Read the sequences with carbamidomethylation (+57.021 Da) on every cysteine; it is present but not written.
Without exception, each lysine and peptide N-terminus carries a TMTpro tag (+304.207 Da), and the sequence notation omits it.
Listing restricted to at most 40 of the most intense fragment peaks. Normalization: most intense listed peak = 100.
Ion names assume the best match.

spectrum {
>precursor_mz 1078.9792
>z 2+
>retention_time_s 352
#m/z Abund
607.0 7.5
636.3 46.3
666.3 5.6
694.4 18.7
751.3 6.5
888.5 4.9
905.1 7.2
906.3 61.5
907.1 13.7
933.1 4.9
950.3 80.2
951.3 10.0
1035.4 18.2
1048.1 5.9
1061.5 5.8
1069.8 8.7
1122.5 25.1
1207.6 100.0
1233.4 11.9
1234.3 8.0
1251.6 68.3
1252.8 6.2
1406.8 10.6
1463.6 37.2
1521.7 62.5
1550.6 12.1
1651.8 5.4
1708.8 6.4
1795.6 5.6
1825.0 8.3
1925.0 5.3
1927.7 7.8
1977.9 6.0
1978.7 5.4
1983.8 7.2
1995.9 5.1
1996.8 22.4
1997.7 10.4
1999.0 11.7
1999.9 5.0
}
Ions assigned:
636.3 y6
751.3 y7
950.3 y9
1122.5 y11
1251.6 y12
1463.6 y14
1550.6 y15
1651.8 y16
1708.8 y17
1795.6 y18
694.4 b5
906.3 b7
1035.4 b8
1207.6 b10
1406.8 b12
1521.7 b13
1825.0 b16
1233.4 y12-H2O
888.5 b7-H2O
666.3 a5
1069.8 precursor-H2O 2+
907.1 b7 M+1
951.3 y9 M+1
1234.3 y12-H2O M+1
1252.8 y12 M+1
Proposed peptides:
* GSGTSPDEGDAQDSSESAR (almost certain, 99%)
PTMs: only the fixed ones | Elemental formula: C77[13C]7H134N24[15N]2O40 | Bonds covered: 11 of 18 | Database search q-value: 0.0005 | From protein: Epiplakin (Eppk1, Q8R0W0) | Protein's organism: Mus musculus | Residues whose order the peaks leave open: P6-D7, G9-D10, A11-Q12, S14-E16, S17-R19

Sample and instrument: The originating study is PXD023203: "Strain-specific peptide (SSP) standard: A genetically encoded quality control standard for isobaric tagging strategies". Sample source (organism): Mus musculus. Conditions of this sample: material: liver; mixed channels: liver from 8 mouse strains (129S1/SvImJ, A/J, C57BL/6J, CAST/EiJ, NOD/ShiLtJ, NZO/HlLtJ, PWK/PhJ, WSB/EiJ). Proteins were digested with trypsin. Fragment spectra were generated by CID and measured on Orbitrap Eclipse. The fragment scans are low resolution (about ±0.5 m/z).